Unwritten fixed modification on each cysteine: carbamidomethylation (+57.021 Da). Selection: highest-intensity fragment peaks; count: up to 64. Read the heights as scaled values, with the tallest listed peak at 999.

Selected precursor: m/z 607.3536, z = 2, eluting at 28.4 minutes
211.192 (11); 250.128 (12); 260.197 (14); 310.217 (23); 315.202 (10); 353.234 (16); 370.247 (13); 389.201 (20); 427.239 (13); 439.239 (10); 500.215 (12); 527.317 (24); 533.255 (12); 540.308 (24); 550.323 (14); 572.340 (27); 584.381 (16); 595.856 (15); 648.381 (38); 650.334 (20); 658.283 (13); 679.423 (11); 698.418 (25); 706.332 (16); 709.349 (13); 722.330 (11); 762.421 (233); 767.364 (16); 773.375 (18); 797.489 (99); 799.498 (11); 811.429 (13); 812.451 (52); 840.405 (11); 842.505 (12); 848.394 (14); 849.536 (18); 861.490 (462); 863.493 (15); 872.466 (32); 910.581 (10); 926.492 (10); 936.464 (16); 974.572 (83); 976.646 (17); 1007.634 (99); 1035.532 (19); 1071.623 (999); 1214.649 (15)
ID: AAPIVNLM[+15.9949]QLK [99%]
PTMs: oxidation on M8 | Molecular formula: C54H96N14O15S | Theoretical neutral mass: 1212.6900 Da | Backbone bonds with an ion: 7 of 10 | Measured neutral mass: 1212.693 Da
Peak assignments: {"y9": 1071.623, "y7": 861.490, "y6": 762.421, "y9-CH4SO": 1007.634, "y7-CH4SO": 797.489, "y8": 974.572, "y5": 648.381, "y6-CH4SO": 698.418, "y5-CH4SO": 584.381, "y2": 260.197, "y3-H2O": 370.247, "b7": 679.423, "y8-CH4SO": 910.581}

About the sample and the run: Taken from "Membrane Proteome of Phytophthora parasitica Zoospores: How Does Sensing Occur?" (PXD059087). The sample comes from Phytophthora nicotianae. Sample details: material: zoospore cell body membrane fraction; time: zoospore stage; medium: V8 liquid medium, then 2% water agar for 7 days, zoospores released in water; extract: membrane-enriched (Mem-PER), SDS-PAGE gel band in-gel tryptic digest. Digested with trypsin. Mass spectrometer used: timsTOF Pro.